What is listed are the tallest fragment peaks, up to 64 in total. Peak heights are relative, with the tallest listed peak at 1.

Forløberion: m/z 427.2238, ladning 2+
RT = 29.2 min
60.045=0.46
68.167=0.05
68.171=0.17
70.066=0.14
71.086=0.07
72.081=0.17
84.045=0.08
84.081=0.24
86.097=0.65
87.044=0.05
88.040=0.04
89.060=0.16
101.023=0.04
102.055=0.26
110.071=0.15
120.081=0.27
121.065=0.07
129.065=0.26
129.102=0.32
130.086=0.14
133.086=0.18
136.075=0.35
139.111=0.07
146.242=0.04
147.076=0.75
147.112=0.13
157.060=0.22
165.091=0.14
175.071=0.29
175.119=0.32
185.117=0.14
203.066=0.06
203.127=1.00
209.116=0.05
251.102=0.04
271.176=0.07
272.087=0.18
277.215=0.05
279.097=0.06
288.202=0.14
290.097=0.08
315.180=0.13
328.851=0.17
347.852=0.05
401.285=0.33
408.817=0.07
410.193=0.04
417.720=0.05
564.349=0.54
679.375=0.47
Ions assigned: y1 (175.12) | y2 (288.20) | y3 (401.29) | y4 (564.35) | y5 (679.38) | b2 (175.07) | b3 (290.10) | y2-NH3 (271.18) | b2-H2O (157.06) | b3-H2O (272.09) | a1 (60.05) | a2 (147.08) | int(SD) (203.07) | int(DY-CO) (251.10) | int(DY) (279.10) | Imm-L/I (86.10) | Imm-D (88.04) | Imm-Y (136.08)
Suggested sequence: SSDYLIR
Confidence in the match: 98%
PTMs: none
Monoisotopic mass: 852.4341 Da
Mass error: -1.3 ppm
Intensity explained: 50%
Backbone bonds with an ion: 5 of 6
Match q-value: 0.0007
Protein match: Eukaryotic translation initiation factor 3 subunit C (NIP1, P32497)
Position in protein: 391-397
Taxon: Saccharomyces cerevisiae
Precursor neutral mass: 852.433 Da
Specificity: one end was not made by the enzyme

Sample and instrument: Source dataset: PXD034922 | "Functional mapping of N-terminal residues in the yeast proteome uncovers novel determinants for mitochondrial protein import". Organism(s): Saccharomyces cerevisiae. The sample was digested using trypsin. Mass spectrometer: Q Exactive. Fragmentation method: HCD.